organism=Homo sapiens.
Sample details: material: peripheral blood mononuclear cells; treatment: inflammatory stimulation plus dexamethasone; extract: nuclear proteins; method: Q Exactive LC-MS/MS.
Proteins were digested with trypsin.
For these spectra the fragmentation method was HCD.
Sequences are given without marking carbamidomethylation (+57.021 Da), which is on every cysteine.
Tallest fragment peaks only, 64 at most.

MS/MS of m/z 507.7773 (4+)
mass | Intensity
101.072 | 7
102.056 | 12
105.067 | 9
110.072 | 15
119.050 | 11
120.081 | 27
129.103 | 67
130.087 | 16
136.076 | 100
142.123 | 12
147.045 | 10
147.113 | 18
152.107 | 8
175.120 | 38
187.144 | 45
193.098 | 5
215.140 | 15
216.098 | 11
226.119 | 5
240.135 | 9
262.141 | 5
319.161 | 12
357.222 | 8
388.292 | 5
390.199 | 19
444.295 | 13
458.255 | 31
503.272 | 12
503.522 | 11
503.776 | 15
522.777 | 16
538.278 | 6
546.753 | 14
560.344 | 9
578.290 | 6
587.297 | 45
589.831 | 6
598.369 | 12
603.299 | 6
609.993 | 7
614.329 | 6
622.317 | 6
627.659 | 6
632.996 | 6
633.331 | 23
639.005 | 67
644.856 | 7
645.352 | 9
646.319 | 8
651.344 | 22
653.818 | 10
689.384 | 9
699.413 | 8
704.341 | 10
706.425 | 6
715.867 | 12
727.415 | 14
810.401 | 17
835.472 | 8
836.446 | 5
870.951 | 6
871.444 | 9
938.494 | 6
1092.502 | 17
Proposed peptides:
#1 LSRLQEKEELRELNDR (99%)
Chemical formula: C84H146N28O30
Monoisotopic mass: 2027.0760 Da
Neutral mass: 2027.080 Da
Stretches of unproven order: L4-Q5, L10-R11, E12-D15
Fragment assignments: Imm-Q = 101.072; Imm-E = 102.056; y1 = 175.120; b3 = 357.222; y7^2 = 458.255; p-H2O^4 = 503.272; p-NH3^4 = 503.522; p-NH3^4 M+1 = 503.776; y8^2 = 522.777; y9-H2O^2 = 578.290; y9^2 = 587.297; b5 = 598.369; y14^3 = 609.993; y15^3 = 639.005; y5 = 646.319; y10^2 = 651.344; a6 = 699.413; y11^2 = 715.867; b6 = 727.415; y13^2 = 836.446